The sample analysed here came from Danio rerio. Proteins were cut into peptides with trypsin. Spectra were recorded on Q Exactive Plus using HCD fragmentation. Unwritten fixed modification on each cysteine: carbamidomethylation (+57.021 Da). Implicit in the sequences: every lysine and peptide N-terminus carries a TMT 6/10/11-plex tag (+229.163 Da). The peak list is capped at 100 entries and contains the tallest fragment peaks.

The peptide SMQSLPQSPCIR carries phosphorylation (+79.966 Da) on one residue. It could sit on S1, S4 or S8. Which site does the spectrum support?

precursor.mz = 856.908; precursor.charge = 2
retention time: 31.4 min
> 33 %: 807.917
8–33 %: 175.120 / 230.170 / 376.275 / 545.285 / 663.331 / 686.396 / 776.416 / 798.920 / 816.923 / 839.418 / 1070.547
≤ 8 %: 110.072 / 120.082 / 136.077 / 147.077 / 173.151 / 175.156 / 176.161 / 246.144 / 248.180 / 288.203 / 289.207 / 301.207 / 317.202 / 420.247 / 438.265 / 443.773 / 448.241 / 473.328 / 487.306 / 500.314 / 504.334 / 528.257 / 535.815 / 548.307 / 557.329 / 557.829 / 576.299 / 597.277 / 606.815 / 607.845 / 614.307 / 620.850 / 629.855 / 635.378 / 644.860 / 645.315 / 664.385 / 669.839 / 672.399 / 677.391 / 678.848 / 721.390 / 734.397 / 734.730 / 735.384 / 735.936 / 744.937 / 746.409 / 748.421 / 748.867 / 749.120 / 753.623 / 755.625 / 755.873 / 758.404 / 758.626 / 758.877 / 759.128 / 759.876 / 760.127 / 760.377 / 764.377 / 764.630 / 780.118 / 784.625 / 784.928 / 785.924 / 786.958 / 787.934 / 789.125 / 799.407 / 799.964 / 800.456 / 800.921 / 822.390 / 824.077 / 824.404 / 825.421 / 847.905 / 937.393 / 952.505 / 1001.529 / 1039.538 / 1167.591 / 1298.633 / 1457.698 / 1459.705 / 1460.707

So it is S8: SMQSLPQS[Phospho]PCIR. The observation of b(4) at 663.331, b(5) at 776.416 and y(7) at 937.393 is consistent with S8 and inconsistent with S4. On the basis of b(3) at 576.299, b(4) at 663.331 and b(5) at 776.416, the site that fits is S8, not S1.

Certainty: near certain
Marked peaks: 807.917 -> prec-H3PO4 2+ | 545.285 -> y(4) | 230.170 -> tag ion | 776.416 -> b(5) | 839.418 -> y(7)-H3PO4 | 663.331 -> b(4) | 175.120 -> y(1) | 1070.547 -> b(8)-H3PO4 | 576.299 -> b(3) | 748.421 -> a(5) | 317.202 -> b(1) | 758.404 -> b(5)-H2O | 448.241 -> b(2) | 1039.538 -> y(9)-H3PO4 | 937.393 -> y(7) | 289.207 -> a(1) | 288.203 -> y(2) | 952.505 -> y(8)-H3PO4 | 1167.591 -> b(9)-H3PO4 | 1001.529 -> b(7) | 528.257 -> y(4)-NH3 | 614.307 -> y(5)-H3PO4 | 645.315 -> b(4)-H2O | 1298.633 -> y(11)-H3PO4 | 548.307 -> a(3) | 847.905 -> prec-H2O 2+ | 420.247 -> a(2)